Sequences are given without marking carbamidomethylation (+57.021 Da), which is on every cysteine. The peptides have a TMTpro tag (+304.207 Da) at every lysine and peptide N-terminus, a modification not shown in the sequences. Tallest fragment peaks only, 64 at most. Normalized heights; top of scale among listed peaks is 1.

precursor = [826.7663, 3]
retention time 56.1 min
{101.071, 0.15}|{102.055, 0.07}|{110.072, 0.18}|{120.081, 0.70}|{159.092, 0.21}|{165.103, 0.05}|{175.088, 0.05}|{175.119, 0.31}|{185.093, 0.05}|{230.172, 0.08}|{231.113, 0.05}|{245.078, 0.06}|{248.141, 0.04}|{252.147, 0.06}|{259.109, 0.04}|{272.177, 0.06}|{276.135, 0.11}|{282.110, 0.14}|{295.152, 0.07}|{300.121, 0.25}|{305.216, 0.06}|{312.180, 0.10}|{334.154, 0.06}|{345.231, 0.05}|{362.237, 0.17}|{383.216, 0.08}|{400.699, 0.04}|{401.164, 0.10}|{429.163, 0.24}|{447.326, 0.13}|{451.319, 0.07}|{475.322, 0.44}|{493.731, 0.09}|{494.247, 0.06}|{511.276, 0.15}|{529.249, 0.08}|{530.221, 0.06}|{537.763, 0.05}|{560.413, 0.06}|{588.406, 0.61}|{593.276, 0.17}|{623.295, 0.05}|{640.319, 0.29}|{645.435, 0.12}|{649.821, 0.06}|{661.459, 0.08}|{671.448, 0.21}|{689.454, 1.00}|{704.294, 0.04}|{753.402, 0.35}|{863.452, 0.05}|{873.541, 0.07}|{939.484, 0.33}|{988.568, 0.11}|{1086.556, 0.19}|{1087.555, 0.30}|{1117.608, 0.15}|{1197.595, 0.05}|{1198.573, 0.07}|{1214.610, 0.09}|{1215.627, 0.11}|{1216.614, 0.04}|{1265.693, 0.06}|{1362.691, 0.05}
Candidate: GILTPSDEFQFWIEQAHR
Certainty: high
Chemical formula: C108[13C]7H169N27[15N]2O32 | Mass error: +4.3 ppm | Matched intensity: 79% | Bonds covered: 16 of 17 | Species: Mus musculus | Neutral mass: 2477.277 Da
Assigned peaks: {"689.454": "b4+", "120.081": "immonium F", "588.406": "b3+", "475.322": "b2+", "753.402": "y6+", "939.484": "y7+", "175.119": "y1+", "640.319": "y5+", "300.121": "internal PSD", "429.163": "internal PSDE", "671.448": "b4-H2O+", "159.092": "immonium W", "1086.556": "y8+", "110.072": "immonium H", "362.237": "b1+", "511.276": "y4+", "1117.608": "b8+", "101.071": "immonium Q", "282.110": "internal PSD-H2O", "447.326": "a2+", "988.568": "b7+", "276.135": "internal FQ", "312.180": "y2+", "1214.610": "y9+", "661.459": "a4+", "383.216": "y3+", "295.152": "y2-NH3+", "102.055": "immonium E", "873.541": "b6+", "334.154": "internal FW", "560.413": "a3+", "245.078": "internal DE", "305.216": "whole tag", "494.247": "y4-NH3+", "623.295": "y5-NH3+", "1197.595": "y9-NH3+", "185.093": "internal PS", "704.294": "internal PSDEFQ", "248.141": "internal FQ-CO"}

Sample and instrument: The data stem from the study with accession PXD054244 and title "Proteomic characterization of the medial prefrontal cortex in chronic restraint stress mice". The analysed material came from Mus musculus. Experimental condition: material: medial prefrontal cortex. The proteins underwent trypsin digestion. Acquisition was done on Orbitrap Fusion Lumos.